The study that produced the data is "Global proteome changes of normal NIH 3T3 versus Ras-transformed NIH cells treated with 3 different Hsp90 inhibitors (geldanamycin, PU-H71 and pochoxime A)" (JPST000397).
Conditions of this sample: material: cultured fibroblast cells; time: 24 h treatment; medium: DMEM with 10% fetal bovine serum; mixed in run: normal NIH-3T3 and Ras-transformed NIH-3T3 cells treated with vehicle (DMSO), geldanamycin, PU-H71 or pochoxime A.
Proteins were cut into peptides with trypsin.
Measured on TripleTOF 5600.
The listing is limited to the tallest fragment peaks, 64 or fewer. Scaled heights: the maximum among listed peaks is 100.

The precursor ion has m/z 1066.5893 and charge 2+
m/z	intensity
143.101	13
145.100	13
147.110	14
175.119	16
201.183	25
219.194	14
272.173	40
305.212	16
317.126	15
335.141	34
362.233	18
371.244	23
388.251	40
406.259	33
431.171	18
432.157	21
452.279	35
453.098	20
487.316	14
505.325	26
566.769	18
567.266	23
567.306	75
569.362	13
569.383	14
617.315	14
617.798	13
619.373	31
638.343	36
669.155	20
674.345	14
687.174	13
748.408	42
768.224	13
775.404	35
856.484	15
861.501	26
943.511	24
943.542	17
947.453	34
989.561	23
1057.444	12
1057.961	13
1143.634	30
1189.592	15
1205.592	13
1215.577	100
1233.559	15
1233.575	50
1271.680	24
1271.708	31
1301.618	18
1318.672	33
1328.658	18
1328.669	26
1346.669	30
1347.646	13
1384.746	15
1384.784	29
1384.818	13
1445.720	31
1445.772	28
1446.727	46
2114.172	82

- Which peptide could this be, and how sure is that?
  [iTRAQ8plex]-TVNELQSLSSAEVVVPR
Match confidence: high

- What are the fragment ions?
  y1 (175.119), y2 (272.173), tag ion (305.212), y3 (371.244), b1 (406.259), b2-H2O (487.316), b2 (505.325), y5 (569.383), b3 (619.373), b4 (748.408), y8 (856.484), b5 (861.501), y9 (943.511), b6 (989.561), y11 (1143.634), y12 (1271.708), y13 (1384.784)